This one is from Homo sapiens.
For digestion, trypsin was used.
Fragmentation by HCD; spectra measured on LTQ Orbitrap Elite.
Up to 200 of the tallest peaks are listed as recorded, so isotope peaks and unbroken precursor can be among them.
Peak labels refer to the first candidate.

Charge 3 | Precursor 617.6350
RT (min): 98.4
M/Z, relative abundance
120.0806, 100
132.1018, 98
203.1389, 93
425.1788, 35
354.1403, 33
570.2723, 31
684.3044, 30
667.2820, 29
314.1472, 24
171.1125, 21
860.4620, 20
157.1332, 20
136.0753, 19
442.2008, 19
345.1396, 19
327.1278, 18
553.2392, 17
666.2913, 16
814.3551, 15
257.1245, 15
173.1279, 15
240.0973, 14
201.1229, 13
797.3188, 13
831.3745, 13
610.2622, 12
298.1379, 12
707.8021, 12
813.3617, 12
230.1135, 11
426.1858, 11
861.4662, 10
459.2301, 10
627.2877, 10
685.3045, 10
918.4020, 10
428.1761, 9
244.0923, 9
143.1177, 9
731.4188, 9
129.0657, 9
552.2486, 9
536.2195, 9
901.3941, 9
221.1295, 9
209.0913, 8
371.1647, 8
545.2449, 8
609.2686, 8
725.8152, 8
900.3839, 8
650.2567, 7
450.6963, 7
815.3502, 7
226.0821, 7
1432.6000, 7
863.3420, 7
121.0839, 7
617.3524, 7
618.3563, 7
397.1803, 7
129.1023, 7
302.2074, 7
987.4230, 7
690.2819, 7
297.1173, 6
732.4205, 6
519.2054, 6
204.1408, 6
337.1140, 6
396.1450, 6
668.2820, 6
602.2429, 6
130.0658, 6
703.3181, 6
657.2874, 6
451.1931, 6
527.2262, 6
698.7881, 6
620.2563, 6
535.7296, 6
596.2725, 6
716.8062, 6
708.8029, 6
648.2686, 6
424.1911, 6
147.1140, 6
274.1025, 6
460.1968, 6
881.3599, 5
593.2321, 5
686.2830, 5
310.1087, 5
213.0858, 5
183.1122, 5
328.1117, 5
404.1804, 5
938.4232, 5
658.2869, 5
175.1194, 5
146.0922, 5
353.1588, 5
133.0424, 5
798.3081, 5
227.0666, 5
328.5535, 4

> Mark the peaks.
y1+ = 132.1018; y2+ = 203.1389; y3+ = 302.2074; b2+ = 257.1245; b3+ = 371.1647; b4+ = 442.2008; b6+ = 627.2877; b7+ = 684.3044; b8+ = 831.3745; b9+ = 918.4020; b2-NH3+ = 240.0973; b3-H2O+ = 353.1588; b3-NH3+ = 354.1403; b4-H2O+ = 424.1911; b4-NH3+ = 425.1788; b5-H2O+ = 552.2486; b5-NH3+ = 553.2392; b6-H2O+ = 609.2686; b6-NH3+ = 610.2622; b7-H2O+ = 666.2913; b7-NH3+ = 667.2820; b8-H2O+ = 813.3617; b8-NH3+ = 814.3551; b10-H2O+ = 987.4230; b14-H2O+ = 1432.6000; VA-CO internal = 143.1177; VA internal = 171.1125; TV-CO internal = 173.1279; TV-H2O internal = 183.1122; TV internal = 201.1229; TQ internal = 230.1135; QD internal = 244.0923; QNA internal = 314.1472; TQD-H2O internal = 327.1278; TQD internal = 345.1396; SSTQ internal = 404.1804; imm. F = 120.0806; imm. F isotope = 121.0839; y2+ isotope = 204.1408; b4-NH3+ isotope = 426.1858; b7-NH3+ isotope = 668.2820; b7+ isotope = 685.3045

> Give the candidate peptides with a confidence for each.
QQNAQGGFSSTQDTVVAL
Confidence: very high
Other candidates: none in contention